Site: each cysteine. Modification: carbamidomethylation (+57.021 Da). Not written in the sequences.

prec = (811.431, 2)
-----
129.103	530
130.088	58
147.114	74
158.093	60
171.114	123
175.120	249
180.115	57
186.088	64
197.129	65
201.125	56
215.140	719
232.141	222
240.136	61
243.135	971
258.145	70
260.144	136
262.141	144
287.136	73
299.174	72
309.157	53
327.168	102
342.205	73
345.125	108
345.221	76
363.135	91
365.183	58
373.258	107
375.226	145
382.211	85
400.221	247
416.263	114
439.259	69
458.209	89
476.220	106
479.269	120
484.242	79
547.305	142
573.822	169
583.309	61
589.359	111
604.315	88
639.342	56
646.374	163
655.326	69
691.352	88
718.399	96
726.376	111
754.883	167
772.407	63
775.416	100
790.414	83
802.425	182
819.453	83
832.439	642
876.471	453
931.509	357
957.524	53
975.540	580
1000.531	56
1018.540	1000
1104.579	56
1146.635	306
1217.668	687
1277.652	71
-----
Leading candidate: IGSSMKSVGEVMAIGR, 0.99
Molecular formula: C67H120N20O22S2 | Calculated monoisotopic mass: 1620.8327 Da | Share of listed intensity explained: 45% | Source protein: Carbamoyl-phosphate synthase [ammonia], mitochondrial (CPS1, P31327) | Position in protein: 788-803 | Protein's organism: Homo sapiens | Observed mass: 1620.847 Da | Stretches of unproven order: A13-I14
Explained peaks: {"158.093": "y1-NH3", "171.114": "b2", "175.120": "y1", "232.141": "y2", "240.136": "b3-H2O", "258.145": "b3", "260.144": "internal MK", "327.168": "b4-H2O", "363.135": "internal GSSM", "416.263": "y4", "458.209": "b5-H2O", "476.220": "b5", "547.305": "y5", "573.822": "y11++", "604.315": "b6", "639.342": "y12++", "646.374": "y6", "691.352": "b7", "726.376": "y14++", "754.883": "y15++", "772.407": "b8-H2O", "775.416": "y7", "790.414": "b8", "802.425": "parent-H2O++", "832.439": "y8", "931.509": "y9", "1000.531": "y10-H2O", "1018.540": "y10", "1146.635": "y11"}

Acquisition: Source species: Homo sapiens. The protease used was trypsin. Fragmentation type: HCD.